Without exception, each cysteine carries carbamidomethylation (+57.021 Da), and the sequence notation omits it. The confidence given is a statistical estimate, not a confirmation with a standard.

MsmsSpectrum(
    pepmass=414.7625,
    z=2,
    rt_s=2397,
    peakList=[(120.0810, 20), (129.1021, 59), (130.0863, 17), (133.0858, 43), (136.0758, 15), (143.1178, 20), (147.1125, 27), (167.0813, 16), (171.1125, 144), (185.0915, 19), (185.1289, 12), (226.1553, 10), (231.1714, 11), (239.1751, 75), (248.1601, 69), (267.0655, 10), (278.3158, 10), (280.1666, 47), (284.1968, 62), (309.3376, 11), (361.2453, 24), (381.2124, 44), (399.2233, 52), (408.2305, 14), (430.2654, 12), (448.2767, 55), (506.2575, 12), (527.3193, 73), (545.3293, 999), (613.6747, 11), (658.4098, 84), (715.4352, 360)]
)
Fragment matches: 147.11 -> y1+ | 248.16 -> y2+ | 361.25 -> y3+ | 448.28 -> y4+ | 545.33 -> y5+ | 658.41 -> y6+ | 715.44 -> y7+ | 171.11 -> b2+ | 284.20 -> b3+ | 129.10 -> y1-H2O+ | 130.09 -> y1-NH3+ | 430.27 -> y4-H2O+ | 527.32 -> y5-H2O+ | 143.12 -> a2+ | 167.08 -> int(PS-H2O) | 185.09 -> int(PS) | 399.22 -> int(PSLT)
Candidate sequences: {"IGIPSLTK": 0.99}
Molecular formula: C38H69N9O11; Theoretical neutral mass: 827.5117 Da; Explained intensity: 86%; Bond coverage: 7 of 7; Source protein: Group XIIA secretory phospholipase A2 (PLA2G12A, Q9BZM1); Protein's organism: Homo sapiens; Precursor neutral mass: 827.510 Da; Order not shown by the fragments: none

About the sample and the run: The sample was sourced from Homo sapiens. Method used for fragmentation: HCD.